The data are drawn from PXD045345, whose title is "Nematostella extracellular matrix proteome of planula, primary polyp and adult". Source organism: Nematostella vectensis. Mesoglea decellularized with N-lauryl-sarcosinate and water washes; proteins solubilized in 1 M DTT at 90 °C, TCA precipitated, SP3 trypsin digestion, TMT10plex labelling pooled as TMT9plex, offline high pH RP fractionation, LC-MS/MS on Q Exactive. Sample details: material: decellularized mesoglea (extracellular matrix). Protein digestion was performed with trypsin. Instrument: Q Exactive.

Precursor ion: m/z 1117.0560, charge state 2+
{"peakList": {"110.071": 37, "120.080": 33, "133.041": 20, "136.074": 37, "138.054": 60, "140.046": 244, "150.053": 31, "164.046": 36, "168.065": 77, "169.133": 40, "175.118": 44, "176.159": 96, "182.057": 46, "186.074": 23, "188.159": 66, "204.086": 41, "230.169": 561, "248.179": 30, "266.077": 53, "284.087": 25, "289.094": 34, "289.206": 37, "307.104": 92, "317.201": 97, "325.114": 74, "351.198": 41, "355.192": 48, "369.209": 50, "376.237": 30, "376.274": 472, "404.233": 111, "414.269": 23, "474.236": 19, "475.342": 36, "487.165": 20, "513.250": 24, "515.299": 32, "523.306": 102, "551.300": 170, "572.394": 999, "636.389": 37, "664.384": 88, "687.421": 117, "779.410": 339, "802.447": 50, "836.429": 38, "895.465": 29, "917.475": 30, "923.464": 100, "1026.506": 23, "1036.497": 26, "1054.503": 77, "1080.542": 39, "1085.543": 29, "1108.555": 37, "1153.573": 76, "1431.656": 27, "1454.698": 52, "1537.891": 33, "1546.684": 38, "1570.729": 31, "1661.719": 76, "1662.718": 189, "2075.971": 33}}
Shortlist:
1. (tmt)-SSFIDGSMVYDDDPVK(tmt) [99%]
Modifications: a TMT 6/10/11-plex tag on the N-terminus and a TMT 6/10/11-plex tag on K16
Elemental formula: C93[13C]8H155N19[15N]2O33S
Theoretical neutral mass: 2232.1026 Da
Intensity explained: 69%
Cleavages seen: 15 of 15
Source protein: Uncharacterized protein (NEMVEDRAFT_v1g142064, A7T1P5)
Species: Nematostella vectensis
Peak identities: immonium F = 120.08; immonium Y = 136.07; whole tag = 230.17; a1 = 289.21; b1 = 317.20; a2 = 376.24; y1 = 376.27; b2 = 404.23; y2 = 475.34; a3 = 523.31; b3 = 551.30; y3 = 572.39; a4 = 636.39; b4 = 664.38; y4 = 687.42; b5 = 779.41; y5 = 802.45; b6 = 836.43; a7 = 895.47; y6 = 917.48; b7 = 923.46; a8 = 1026.51; b8-H2O = 1036.50; b8 = 1054.50; y7 = 1080.54; b9 = 1153.57; b11 = 1431.66; y11 = 1454.70; b12 = 1546.68; b13 = 1661.72